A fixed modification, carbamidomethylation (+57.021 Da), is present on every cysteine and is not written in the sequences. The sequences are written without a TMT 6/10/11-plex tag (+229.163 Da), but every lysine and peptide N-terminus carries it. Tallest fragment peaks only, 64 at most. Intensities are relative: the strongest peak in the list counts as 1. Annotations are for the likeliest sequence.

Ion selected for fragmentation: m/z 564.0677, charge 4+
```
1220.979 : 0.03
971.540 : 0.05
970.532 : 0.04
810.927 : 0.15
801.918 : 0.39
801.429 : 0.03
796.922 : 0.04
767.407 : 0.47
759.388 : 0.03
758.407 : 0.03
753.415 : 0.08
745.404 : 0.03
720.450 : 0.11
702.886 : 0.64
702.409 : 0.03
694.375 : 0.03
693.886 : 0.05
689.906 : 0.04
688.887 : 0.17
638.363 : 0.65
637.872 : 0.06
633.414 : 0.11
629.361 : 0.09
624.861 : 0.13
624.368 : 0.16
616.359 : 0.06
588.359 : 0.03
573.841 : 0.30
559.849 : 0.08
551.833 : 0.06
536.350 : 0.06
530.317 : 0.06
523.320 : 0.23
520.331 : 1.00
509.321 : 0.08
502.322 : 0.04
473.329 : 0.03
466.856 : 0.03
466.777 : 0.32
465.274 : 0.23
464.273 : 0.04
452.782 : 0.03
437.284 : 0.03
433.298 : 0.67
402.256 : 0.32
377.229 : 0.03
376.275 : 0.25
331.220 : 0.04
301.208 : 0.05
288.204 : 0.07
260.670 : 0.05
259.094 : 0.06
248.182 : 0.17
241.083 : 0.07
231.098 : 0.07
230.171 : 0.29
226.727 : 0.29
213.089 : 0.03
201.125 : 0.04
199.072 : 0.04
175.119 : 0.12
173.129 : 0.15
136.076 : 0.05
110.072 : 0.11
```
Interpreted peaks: 376.275 = y1, 433.298 = y2, 520.331 = y3, 260.670 = y3(2+), 633.414 = y4, 720.450 = y5, 331.220 = b1, 402.256 = b3(2+), 466.777 = b4(2+), 523.320 = b5(2+), 573.841 = b6(2+), 638.363 = b7(2+), 702.886 = b8(2+), 767.407 = b9(2+), 810.927 = b10(2+), 502.322 = y3-18, 629.361 = b7-18(2+), 693.886 = b8-18(2+), 694.375 = b8-17(2+), 758.407 = b9-18(2+), 801.918 = b10-18(2+), 173.129 = internal-SL-28, 201.125 = internal-SL, 213.089 = internal-TE-18, 231.098 = internal-TE, 241.083 = internal-EE-18, 259.094 = internal-EE, 230.171 = tag ion
Interpretation: TKDELTEEESLSGK
Assignment confidence: 90%
Could also be: nothing close
Mods: only the fixed ones
Chemical formula: C88[13C]12H168N19[15N]3O35
Share of listed intensity explained: 71%
Backbone bonds with an ion: 12 of 13
Precursor neutral mass: 2252.242 Da

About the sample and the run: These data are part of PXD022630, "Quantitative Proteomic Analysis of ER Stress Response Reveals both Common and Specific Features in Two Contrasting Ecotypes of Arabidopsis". This one is from Arabidopsis thaliana. Recorded for this sample: material: whole seedlings. Cleaved with trypsin. Acquisition: HCD on Q Exactive.